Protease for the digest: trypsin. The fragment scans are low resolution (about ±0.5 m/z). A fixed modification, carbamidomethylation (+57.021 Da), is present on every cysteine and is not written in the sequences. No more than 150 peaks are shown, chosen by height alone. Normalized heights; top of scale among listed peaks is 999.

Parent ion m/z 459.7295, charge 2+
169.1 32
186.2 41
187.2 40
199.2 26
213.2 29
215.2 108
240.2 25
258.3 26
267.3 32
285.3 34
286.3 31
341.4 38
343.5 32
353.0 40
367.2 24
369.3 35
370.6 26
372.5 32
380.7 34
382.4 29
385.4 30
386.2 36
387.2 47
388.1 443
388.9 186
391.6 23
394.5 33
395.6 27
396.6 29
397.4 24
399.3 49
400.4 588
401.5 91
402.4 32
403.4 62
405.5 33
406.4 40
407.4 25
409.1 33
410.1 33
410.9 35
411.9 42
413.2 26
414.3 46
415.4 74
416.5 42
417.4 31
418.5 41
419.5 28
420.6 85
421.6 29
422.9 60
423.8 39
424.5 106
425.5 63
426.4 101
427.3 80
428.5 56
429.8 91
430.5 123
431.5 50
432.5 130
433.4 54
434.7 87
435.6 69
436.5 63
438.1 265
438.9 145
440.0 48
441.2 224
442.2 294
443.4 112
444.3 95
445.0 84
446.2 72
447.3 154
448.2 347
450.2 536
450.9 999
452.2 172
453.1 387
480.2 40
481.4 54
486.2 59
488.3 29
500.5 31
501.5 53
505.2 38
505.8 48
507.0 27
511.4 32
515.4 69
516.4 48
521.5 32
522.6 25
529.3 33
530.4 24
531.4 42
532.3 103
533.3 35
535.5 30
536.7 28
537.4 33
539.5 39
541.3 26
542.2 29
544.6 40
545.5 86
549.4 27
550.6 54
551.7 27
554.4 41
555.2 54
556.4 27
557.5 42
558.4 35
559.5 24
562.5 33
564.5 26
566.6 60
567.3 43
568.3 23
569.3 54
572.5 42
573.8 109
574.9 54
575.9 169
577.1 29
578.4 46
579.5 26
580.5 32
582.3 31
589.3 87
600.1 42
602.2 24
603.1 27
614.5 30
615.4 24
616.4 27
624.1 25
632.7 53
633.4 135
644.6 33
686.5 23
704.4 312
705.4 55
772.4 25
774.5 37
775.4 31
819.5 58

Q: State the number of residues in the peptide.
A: The peptide has 8 residues.

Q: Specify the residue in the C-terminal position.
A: Lysine [K].

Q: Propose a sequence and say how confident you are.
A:
- VDATEQQK, probability 98%

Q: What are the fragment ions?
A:
prec-H2O²⁺ 450.9
y6 704.4
y5 633.4
b2 215.2
y4 532.3
y7 819.5
y6 M+1 705.4
b4 387.2
y4 M+1 533.3
b7 772.4

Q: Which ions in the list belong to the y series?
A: y4, y5, y6 and y7.

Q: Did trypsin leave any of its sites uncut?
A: No missed cleavages.